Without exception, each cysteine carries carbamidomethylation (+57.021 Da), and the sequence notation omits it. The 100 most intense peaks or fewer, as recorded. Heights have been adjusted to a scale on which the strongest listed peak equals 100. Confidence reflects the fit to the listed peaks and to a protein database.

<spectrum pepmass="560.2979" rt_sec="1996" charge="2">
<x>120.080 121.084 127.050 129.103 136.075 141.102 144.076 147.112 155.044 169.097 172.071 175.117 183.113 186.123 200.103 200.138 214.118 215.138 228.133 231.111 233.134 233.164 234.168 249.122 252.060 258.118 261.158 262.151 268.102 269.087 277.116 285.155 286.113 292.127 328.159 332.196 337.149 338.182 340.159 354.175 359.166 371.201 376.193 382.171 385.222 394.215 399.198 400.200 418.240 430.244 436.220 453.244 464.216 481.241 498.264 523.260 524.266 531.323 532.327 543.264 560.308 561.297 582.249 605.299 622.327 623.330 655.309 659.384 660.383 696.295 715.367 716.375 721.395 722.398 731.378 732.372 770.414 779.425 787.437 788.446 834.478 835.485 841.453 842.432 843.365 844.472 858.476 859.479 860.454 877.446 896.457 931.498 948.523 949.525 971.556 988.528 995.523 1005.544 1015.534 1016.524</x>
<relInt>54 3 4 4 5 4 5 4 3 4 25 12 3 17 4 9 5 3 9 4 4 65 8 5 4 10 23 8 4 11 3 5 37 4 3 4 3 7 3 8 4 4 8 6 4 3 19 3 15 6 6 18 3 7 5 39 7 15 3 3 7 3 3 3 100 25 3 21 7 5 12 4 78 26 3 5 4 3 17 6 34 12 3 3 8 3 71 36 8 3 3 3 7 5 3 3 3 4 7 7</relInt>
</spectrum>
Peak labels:
  175.12 y1
  262.15 y2
  376.19 y3
  523.26 y4
  622.33 y5
  721.40 y6
  834.48 y7
  948.52 y8
  1005.54 y9
  172.07 b2
  286.11 b3
  399.20 b4
  498.26 b5
  359.17 y3-NH3
  605.30 y5-NH3
  931.50 y8-NH3
  155.04 b2-NH3
  268.10 b3-H2O
  269.09 b3-NH3
  382.17 b4-NH3
  481.24 b5-NH3
  144.08 a2
  258.12 a3
  371.20 a4
  200.14 NL-CO internal
  228.13 NL internal
  285.16 GNL internal
  120.08 imm. F
  121.08 imm. F isotope
  400.20 b4 isotope
  524.27 y4 isotope
  623.33 y5 isotope
  722.40 y6 isotope
  835.49 y7 isotope
  949.53 y8 isotope
Plausible peptides:
- NGNLVVFNSR: 0.99
PTMs: none; Chemical formula: C48H78N16O15; Intensity explained: 52%; Bonds covered: 9 of 9; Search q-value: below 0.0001; Protein match: Uncharacterized protein EEED8.3 (EEED8.3, Q09294); Residues: 172-181; Organism: Caenorhabditis elegans

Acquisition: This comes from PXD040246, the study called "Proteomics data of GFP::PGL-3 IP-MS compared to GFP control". Source species: Caenorhabditis elegans. Conditions of this sample: material: embryos; treatment: heat stress (26 °C); extract: GFP-Trap immunoprecipitation. The digestion used trypsin. Setup: Orbitrap Exploris 480, HCD.